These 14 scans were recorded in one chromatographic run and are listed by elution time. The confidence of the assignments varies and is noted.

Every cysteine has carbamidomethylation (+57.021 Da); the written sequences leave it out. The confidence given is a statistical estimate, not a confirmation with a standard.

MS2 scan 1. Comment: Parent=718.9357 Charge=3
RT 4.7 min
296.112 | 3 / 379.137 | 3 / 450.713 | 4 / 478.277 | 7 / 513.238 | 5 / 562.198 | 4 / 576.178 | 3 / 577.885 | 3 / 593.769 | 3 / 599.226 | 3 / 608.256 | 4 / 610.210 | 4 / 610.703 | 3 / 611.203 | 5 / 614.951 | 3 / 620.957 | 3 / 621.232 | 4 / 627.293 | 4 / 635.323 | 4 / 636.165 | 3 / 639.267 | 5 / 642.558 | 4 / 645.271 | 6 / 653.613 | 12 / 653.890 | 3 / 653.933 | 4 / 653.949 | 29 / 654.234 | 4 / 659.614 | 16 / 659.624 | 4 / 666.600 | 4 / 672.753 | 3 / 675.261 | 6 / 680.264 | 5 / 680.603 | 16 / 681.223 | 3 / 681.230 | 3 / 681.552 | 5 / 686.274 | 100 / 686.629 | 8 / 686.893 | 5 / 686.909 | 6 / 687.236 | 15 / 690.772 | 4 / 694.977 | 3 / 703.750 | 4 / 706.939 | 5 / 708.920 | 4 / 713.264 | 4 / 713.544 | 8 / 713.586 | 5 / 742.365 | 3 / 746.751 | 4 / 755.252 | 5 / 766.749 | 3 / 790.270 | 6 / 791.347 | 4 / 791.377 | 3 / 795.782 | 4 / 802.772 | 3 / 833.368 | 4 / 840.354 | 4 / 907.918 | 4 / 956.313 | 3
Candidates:
* S[Phospho]KT[Phospho]PSRQSHS[Phospho]SSS[Phospho]PHPK, very low
* S[Phospho]KT[Phospho]PSRQSHSS[Phospho]SS[Phospho]PHPK, very low
* S[Phospho]KT[Phospho]PSRQSHSSS[Phospho]S[Phospho]PHPK, very low
The peaks do not settle the modification site.
Peak identities for the leading candidate: 686.274 (precursor-H3PO4+++) | 478.277 (y4) | 645.271 (y5) | 790.270 (b13-H3PO4++) | 562.198 (y9++) | 746.751 (b12-H2O++) | 713.264 (precursor-NH3+++) | 379.137 (b3-H3PO4) | 956.313 (b15++)

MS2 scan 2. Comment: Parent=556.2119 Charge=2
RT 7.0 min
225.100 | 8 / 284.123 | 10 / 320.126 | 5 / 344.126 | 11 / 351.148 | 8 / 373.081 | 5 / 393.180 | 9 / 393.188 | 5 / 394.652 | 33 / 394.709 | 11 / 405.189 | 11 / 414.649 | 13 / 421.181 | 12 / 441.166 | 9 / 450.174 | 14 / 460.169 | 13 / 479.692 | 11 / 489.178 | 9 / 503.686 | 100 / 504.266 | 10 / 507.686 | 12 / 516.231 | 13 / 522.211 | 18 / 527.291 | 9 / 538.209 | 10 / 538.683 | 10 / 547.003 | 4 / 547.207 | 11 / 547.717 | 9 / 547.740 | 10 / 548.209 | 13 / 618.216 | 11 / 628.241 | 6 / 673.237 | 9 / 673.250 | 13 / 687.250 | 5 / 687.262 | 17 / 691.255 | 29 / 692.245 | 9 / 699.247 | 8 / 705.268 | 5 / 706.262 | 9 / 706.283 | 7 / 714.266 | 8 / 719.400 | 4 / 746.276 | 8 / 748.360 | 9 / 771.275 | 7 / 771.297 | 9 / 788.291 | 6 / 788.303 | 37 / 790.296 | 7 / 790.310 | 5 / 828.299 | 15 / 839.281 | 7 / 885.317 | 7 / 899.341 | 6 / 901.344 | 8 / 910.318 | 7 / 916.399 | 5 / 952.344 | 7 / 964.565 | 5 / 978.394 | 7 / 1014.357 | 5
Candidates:
* PDAHSDY[Phospho]AR, high
Mods: phosphorylation on Y7
Error: -3.5 ppm
Share of listed intensity explained: 22%
Backbone bonds with an ion: 5 of 8
Species: Homo sapiens
Cleavage: one end was not made by the enzyme
Residues whose order the peaks leave open: S5-D6, Y7-R9
Peak identities: 691.255 (y5) | 828.299 (y6) | 450.174 (y7++) | 414.649 (y6++) | 507.686 (y8++) | 421.181 (b4) | 547.207 (precursor-H2O++) | 284.123 (b3) | 673.237 (y5-H2O) | 489.178 (y3) | 441.166 (y7-H2O++) | 899.341 (y7) | 1014.357 (y8) | 393.188 (a4)

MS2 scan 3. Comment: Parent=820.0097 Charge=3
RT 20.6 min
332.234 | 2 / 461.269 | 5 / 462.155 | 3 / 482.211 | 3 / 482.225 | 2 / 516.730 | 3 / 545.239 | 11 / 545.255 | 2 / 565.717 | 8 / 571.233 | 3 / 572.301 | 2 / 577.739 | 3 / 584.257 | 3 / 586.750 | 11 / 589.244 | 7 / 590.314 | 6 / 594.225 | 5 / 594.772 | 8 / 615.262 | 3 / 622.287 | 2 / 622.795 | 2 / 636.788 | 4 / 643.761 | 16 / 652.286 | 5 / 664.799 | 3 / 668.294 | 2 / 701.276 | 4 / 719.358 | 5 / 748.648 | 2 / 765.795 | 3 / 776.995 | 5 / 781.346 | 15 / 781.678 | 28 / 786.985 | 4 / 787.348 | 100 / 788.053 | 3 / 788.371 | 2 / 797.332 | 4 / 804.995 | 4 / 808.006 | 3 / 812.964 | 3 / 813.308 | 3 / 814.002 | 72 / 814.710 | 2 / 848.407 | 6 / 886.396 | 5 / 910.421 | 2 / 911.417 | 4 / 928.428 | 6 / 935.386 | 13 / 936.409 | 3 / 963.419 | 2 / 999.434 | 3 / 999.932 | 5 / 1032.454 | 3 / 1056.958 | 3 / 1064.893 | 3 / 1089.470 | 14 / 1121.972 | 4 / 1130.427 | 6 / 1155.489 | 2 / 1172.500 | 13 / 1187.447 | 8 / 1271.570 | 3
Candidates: none found

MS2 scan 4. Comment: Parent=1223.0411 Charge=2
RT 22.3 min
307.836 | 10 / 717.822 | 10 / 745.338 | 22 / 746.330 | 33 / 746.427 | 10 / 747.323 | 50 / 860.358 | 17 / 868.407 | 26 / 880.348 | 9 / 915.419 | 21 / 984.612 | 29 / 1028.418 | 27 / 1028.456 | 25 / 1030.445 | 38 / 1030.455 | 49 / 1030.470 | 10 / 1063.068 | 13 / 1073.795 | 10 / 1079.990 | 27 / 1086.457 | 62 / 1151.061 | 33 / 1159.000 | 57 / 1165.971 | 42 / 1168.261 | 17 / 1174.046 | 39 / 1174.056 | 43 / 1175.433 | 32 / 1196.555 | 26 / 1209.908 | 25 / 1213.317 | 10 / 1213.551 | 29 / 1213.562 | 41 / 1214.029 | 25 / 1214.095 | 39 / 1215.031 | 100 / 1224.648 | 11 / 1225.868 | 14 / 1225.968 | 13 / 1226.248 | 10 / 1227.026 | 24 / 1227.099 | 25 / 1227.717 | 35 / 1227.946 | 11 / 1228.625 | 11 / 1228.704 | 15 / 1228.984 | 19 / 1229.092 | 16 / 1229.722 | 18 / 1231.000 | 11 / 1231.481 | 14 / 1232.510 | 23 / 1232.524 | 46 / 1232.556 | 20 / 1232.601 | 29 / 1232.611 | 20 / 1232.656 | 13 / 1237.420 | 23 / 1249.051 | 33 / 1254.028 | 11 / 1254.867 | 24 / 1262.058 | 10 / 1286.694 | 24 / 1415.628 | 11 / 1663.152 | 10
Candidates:
* NSSYVHGGLDSN[Deamidated]GKPADAVY[Phospho]GQK, very low
Peak identities: 1030.455 (b10) | 1232.524 (b12) | 1174.056 (precursor-H3PO4++) | 1213.562 (y11) | 1196.555 (y11-NH3) | 1028.456 (y9) | 1214.029 (precursor-H2O++) | 745.338 (b7) | 915.419 (b9) | 860.358 (y7) | 1415.628 (y13)

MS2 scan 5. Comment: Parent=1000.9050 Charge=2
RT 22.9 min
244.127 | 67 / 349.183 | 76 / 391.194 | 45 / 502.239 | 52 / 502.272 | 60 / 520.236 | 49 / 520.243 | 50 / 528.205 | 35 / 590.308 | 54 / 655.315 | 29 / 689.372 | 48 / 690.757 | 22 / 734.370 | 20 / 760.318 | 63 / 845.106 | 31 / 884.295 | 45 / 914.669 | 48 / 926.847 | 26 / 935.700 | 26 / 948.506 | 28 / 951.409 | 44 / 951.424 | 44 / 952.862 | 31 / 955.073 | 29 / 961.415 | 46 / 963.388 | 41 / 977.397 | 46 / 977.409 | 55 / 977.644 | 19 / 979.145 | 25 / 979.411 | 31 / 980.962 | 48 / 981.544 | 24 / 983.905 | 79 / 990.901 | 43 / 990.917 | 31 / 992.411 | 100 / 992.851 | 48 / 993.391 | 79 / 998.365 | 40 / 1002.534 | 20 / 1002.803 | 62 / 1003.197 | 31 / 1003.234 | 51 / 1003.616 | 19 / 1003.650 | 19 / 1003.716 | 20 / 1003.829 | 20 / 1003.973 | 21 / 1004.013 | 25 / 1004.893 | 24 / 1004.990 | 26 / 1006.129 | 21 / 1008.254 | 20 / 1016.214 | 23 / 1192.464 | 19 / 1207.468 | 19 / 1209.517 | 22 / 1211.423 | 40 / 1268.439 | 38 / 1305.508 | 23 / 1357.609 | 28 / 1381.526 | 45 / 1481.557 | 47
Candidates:
* KDFETLY[Phospho]NDCTNASSR, medium
Peak identities: 992.411 (precursor-NH3++) | 349.183 (y3) | 244.127 (b2) | 502.239 (b4-H2O) | 520.243 (b4) | 1481.557 (y12) | 977.397 (b7) | 391.194 (b3) | 690.757 (y11++) | 734.370 (b6)

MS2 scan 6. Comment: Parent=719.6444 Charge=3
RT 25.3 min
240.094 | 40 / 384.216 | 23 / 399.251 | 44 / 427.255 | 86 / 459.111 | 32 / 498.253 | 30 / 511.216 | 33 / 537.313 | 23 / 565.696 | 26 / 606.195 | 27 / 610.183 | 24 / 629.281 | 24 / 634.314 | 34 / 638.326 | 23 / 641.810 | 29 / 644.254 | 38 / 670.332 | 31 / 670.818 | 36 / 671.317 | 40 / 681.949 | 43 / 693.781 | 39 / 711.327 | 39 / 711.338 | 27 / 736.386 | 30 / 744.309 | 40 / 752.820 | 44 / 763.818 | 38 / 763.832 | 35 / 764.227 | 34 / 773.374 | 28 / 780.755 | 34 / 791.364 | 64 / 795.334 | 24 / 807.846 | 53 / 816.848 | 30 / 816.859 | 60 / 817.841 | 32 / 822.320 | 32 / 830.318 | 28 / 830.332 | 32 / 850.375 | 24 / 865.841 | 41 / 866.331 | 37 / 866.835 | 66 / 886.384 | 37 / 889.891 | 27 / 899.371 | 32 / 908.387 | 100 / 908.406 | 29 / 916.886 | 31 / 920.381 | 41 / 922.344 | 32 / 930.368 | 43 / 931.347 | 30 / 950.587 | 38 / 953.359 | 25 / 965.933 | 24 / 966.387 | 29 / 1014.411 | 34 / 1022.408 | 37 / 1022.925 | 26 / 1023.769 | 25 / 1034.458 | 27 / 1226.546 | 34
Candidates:
* LLAEAGTS[Phospho]QDGGDAGTSHDFK, medium
* LLAEAGT[Phospho]SQDGGDAGTSHDFK, very low
The peaks do not settle the modification site.
Species: Homo sapiens
Peak identities for the leading candidate: 427.255 (b4) | 866.835 (b18-NH3++ isotope) | 791.364 (y7) | 752.820 (y15-H3PO4++) | 930.368 (y18++) | 681.949 (y20+++) | 865.841 (y17++) | 644.254 (y19+++) | 866.331 (b18-NH3++) | 1022.408 (y20++) | 916.886 (y19-H3PO4++) | 816.848 (y17-H3PO4++) | 830.318 (y16++) | 1034.458 (y10) | 537.313 (b6-H2O)

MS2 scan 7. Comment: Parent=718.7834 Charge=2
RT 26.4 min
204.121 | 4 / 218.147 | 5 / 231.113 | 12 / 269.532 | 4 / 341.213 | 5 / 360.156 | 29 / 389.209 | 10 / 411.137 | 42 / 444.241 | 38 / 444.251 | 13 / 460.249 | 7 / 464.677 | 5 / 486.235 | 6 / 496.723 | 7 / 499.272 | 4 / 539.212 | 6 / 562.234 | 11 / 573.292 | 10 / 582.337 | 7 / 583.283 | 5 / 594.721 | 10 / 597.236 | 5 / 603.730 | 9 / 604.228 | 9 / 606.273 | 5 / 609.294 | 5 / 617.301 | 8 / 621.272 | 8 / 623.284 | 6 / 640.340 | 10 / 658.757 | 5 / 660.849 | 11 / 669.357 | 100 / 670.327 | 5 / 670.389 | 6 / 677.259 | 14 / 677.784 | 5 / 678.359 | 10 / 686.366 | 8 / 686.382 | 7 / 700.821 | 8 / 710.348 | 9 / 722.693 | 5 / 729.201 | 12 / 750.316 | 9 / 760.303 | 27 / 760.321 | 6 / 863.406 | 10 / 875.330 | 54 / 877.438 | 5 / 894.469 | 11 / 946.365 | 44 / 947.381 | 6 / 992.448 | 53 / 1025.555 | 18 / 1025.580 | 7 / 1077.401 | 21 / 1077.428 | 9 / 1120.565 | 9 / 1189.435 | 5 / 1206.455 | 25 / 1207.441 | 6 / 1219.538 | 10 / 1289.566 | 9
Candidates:
* MVEMADGY[Phospho]AVDR, high
Mods: phosphorylation on Y8
Error: +0.7 ppm
Share of listed intensity explained: 35%
Backbone bonds with an ion: 7 of 11
Species: Homo sapiens
Cleavage: one end was not made by the enzyme
Residues whose order the peaks leave open: M1-V2, G7-Y8, V10-R12
Peak identities: 875.330 (y7) | 946.365 (y8) | 360.156 (b3) | 760.303 (y6) | 1206.455 (y10) | 1077.401 (y9) | 677.259 (b6) | 231.113 (b2) | 562.234 (b5) | 594.721 (y10-H2O++) | 389.209 (y3) | 604.228 (y10++ isotope) | 603.730 (y10++) | 460.249 (y4) | 539.212 (y9++) | 1189.435 (y10-NH3) | 464.677 (y8-H2O++)

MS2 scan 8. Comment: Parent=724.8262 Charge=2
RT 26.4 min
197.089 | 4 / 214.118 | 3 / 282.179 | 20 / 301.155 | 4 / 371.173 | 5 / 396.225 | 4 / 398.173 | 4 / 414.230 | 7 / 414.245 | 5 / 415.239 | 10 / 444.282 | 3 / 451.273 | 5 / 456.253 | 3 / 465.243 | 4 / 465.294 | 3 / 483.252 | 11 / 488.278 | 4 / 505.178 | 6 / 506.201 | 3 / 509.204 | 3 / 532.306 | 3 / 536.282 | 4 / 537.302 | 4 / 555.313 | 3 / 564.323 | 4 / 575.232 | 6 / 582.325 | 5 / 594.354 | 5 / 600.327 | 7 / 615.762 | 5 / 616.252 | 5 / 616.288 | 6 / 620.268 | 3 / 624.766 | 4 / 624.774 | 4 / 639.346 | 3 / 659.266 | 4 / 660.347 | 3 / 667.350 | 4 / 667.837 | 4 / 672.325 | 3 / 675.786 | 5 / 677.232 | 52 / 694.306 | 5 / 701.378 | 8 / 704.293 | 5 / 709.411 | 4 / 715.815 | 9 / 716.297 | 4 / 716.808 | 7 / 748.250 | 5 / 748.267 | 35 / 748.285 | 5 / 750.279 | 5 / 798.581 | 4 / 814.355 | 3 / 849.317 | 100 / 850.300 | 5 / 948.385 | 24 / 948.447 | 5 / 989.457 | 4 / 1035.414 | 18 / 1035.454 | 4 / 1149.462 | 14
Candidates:
* LSVNSVTAGDY[Phospho]SR, high
Mods: phosphorylation on Y11
Error: +2.4 ppm
Share of listed intensity explained: 67%
Backbone bonds with an ion: 8 of 12
Species: Homo sapiens
Residues whose order the peaks leave open: L1-S2, G9-D10, Y11-R13
Peak identities: 849.317 (y7) | 677.232 (y5) | 748.267 (y6) | 948.385 (y8) | 282.179 (b3-H2O) | 1035.414 (y9) | 1149.462 (y10) | 483.252 (b5-H2O) | 715.815 (precursor-H2O++) | 701.378 (b7) | 414.230 (b4) | 600.327 (b6) | 505.178 (y3) | 575.232 (y10++) | 582.325 (b6-H2O) | 615.762 (y11-H2O++) | 616.252 (y11-NH3++) | 624.766 (y11++) | 396.225 (b4-H2O) | 716.297 (precursor-NH3++) | 659.266 (y12-H2O++) | 214.118 (int(VN)) | 509.204 (y9-H2O++)

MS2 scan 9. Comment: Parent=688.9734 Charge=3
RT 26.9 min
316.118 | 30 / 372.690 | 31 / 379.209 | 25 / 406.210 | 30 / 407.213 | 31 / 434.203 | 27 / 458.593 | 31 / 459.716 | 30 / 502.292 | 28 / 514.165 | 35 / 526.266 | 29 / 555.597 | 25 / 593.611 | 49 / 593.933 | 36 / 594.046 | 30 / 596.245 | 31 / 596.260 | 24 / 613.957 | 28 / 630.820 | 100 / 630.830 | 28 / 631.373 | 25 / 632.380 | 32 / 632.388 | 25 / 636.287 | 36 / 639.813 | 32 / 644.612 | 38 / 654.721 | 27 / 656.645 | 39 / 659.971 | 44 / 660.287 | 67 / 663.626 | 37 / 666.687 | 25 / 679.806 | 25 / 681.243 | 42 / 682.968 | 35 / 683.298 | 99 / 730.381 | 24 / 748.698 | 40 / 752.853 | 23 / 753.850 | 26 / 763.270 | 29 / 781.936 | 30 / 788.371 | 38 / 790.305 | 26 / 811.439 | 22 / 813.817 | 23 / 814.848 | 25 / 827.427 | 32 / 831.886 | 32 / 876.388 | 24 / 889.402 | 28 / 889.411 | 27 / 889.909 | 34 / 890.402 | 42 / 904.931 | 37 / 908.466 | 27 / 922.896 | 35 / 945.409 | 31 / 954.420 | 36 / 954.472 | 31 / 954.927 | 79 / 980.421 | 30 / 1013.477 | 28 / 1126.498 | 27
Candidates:
* SAEDSAHIQDHY[Phospho]TLLER, fairly high
Mods: phosphorylation on Y12
Error: +1.6 ppm
Share of listed intensity explained: 22%
Backbone bonds with an ion: 8 of 16
Species: Homo sapiens
Cleavage: one end was not made by the enzyme
Residues whose order the peaks leave open: S1-A2, H7-Q9, D10-H11, T13-R17
Peak identities: 683.298 (precursor-NH3+++) | 890.402 (y14++ 2nd isotope) | 788.371 (y12++) | 636.287 (y15+++) | 682.968 (precursor-H2O+++) | 889.909 (y14++ isotope) | 831.886 (y13++) | 945.409 (y15-NH3++) | 889.402 (y14++) | 1126.498 (y8) | 631.373 (y5) | 596.260 (b11++) | 752.853 (y11++)

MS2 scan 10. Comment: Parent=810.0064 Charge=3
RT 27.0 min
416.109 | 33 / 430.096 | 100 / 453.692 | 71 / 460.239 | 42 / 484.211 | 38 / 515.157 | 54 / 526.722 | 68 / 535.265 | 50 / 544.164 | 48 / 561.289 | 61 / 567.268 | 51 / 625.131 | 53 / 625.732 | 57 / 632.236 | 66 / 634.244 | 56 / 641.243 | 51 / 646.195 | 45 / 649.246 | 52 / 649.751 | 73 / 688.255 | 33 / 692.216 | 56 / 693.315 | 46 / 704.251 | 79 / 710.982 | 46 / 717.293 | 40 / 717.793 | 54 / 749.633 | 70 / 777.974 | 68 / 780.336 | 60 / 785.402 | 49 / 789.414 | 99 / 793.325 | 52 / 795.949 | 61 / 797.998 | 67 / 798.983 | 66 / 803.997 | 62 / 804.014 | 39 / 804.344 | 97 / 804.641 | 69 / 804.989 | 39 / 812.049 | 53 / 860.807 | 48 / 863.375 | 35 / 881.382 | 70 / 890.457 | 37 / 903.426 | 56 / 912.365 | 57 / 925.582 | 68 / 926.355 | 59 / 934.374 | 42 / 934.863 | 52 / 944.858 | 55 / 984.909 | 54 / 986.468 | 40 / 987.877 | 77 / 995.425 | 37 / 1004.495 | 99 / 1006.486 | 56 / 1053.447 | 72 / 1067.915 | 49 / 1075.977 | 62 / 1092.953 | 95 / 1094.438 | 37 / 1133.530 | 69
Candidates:
* PLHADMDTNGY[Phospho]ETDNLTTDPK, fairly high
Mods: phosphorylation on Y11
Error: +1.5 ppm
Share of listed intensity explained: 25%
Backbone bonds with an ion: 8 of 20
Species: Homo sapiens
Residues whose order the peaks leave open: P1-D7, T13-L16, T18-K21
Peak identities: 1004.495 (y9) | 704.251 (b12-NH3++) | 881.382 (b8) | 1133.530 (y10) | 526.722 (b10++) | 803.997 (precursor-H2O+++) | 561.289 (y5) | 780.336 (b7) | 717.793 (y12++ isotope) | 567.268 (y10++) | 934.374 (b16++) | 460.239 (y4) | 717.293 (y12++) | 986.468 (y9-H2O) | 995.425 (b9) | 863.375 (b8-H2O)

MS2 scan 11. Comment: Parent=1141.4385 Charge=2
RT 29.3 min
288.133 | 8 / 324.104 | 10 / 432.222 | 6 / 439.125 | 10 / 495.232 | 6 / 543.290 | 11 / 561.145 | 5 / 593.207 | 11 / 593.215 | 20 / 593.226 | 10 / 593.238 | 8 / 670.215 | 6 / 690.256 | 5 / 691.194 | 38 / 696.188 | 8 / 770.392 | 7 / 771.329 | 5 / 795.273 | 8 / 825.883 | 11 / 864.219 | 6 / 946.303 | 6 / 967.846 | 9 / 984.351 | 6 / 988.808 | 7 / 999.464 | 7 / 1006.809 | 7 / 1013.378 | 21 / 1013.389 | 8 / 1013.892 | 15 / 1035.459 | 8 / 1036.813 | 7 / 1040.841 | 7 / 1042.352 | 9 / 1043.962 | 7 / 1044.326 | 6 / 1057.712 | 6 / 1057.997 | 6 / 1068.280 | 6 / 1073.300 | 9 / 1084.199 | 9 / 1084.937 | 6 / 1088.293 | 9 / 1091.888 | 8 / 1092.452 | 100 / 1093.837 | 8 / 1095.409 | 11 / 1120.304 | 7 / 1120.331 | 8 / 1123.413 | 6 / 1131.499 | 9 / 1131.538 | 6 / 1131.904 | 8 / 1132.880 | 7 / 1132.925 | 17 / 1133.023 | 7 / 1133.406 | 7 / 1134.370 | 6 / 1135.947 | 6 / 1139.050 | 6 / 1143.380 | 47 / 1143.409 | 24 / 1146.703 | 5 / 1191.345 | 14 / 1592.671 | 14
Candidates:
* S[Phospho]RDAT[Phospho]PPVS[Phospho]PINMEDQER, low
Peak identities: 1092.452 (precursor-H3PO4++) | 691.194 (b5) | 1132.925 (precursor-NH3++) | 593.207 (b5-H3PO4) | 439.125 (b3) | 324.104 (b2) | 1131.499 (y9) | 795.273 (b13-NH3++) | 984.351 (b8) | 432.222 (y3) | 690.256 (b6-H3PO4)

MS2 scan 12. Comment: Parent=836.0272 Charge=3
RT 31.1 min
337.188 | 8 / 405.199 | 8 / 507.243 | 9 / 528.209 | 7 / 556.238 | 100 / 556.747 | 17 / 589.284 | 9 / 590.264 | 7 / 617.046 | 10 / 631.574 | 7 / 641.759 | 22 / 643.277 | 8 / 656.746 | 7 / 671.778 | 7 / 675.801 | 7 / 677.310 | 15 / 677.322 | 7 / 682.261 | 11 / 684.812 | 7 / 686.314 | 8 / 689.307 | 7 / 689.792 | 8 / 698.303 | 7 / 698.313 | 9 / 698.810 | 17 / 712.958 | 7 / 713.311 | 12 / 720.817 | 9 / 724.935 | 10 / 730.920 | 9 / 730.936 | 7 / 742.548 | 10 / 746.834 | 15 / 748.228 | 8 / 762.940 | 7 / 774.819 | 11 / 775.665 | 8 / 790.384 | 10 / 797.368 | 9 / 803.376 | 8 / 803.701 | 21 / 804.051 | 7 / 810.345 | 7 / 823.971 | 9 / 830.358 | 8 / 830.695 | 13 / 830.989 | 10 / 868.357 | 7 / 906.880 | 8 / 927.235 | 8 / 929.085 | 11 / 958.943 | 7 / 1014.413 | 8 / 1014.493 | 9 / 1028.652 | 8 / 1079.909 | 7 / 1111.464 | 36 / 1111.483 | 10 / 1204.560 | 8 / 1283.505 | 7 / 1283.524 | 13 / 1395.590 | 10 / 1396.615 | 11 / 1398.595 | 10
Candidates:
* GEGDIHENVDTDLPGS[Phospho]LGQSEEK, fairly high
Mods: phosphorylation on S16
Error: +2.1 ppm
Share of listed intensity explained: 42%
Backbone bonds with an ion: 7 of 22
Residues whose order the peaks leave open: G1-D10, T11-D12, G15-S16, G18-S20, E21-K23
Peak identities: 556.238 (y10++) | 1111.464 (y10) | 641.759 (b12++) | 677.310 (y6) | 746.834 (b14++) | 830.695 (precursor-NH3+++ isotope) | 790.384 (y7) | 1395.590 (b13) | 507.243 (y10-H3PO4++) | 720.817 (y13++) | 405.199 (y3) | 689.792 (b13-NH3++) | 1014.413 (y9) | 906.880 (b17-NH3++) | 830.358 (precursor-NH3+++) | 803.376 (precursor-H3PO4+++) | 958.943 (b19-H3PO4++) | 698.303 (b13++) | 689.307 (b13-H2O++)

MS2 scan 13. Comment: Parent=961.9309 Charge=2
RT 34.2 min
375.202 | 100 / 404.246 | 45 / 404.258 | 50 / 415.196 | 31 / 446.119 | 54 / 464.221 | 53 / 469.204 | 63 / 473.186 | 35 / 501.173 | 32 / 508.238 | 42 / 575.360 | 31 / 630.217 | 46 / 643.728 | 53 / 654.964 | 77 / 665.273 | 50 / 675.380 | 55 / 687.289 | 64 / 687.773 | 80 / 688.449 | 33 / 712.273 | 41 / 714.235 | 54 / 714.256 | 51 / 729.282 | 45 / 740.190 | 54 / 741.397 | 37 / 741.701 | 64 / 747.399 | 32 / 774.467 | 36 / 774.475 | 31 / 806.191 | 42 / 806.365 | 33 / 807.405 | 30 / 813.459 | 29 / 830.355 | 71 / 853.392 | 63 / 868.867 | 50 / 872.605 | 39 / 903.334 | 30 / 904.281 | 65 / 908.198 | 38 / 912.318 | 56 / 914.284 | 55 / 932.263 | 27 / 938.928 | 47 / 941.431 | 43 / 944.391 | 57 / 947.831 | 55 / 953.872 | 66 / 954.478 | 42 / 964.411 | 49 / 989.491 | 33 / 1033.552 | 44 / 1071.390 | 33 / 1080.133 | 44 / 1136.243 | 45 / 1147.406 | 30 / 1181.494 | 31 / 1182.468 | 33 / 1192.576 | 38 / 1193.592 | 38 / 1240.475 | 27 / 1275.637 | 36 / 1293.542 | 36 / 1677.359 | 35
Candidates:
* YVAS[Phospho]EVCEESIAVGTVK isolated at M+2, very low
* Y[Phospho]VASEVCEESIAVGTVK isolated at M+2, very low
The peaks do not settle the modification site.
Peak identities for the leading candidate: 630.217 (b5) | 404.246 (y4) | 729.282 (b6) | 1192.576 (y11) | 501.173 (b4) | 774.475 (y8) | 1147.406 (b9)

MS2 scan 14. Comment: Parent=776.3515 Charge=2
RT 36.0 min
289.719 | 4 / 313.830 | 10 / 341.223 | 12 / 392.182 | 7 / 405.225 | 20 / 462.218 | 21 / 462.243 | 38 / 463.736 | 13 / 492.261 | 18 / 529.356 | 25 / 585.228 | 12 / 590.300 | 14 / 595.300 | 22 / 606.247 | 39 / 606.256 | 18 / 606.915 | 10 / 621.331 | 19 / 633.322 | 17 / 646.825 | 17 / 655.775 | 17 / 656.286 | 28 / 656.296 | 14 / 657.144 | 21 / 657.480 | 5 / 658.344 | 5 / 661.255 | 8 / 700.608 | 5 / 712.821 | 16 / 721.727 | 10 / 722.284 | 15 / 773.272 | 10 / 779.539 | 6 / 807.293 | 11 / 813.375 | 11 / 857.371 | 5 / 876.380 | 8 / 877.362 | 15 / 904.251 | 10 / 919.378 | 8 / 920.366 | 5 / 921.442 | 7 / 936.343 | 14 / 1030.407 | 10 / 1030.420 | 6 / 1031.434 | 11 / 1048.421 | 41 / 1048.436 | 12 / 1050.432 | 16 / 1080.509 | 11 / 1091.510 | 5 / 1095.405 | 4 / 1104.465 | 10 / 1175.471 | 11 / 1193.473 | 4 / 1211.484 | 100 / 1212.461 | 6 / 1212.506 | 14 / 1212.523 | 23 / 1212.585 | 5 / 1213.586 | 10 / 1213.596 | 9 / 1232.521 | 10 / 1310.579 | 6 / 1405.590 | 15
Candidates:
* AGLVYEY[Phospho]TLGEEK, fairly high
* AGLVYEYT[Phospho]LGEEK, very low
The peaks do not settle the modification site.
Mods: phosphorylation on Y7
Error: -1.4 ppm
Share of listed intensity explained: 30%
Backbone bonds with an ion: 6 of 12
Cleavage: one end was not made by the enzyme
Residues whose order the peaks leave open: A1-L3, Y7-L9, G10-E12
Peak identities for the leading candidate: 1211.484 (y9) | 1048.421 (y8) | 606.247 (y9++) | 462.218 (y4) | 633.322 (b6) | 655.775 (y10++) | 1405.590 (b12) | 1030.407 (y8-H2O) | 919.378 (y7) | 392.182 (int(VYE)) | 658.344 (y6-H2O) | 1193.473 (y9-H2O)

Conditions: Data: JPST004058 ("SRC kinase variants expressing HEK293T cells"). Sample organism: Homo sapiens. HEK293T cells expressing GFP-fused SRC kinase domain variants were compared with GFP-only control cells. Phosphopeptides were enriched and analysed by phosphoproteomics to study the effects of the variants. The sample: strain: HEK293T; material: cell lysate; extract: TiO2 phosphopeptide enrichment. Digestion protease: trypsin.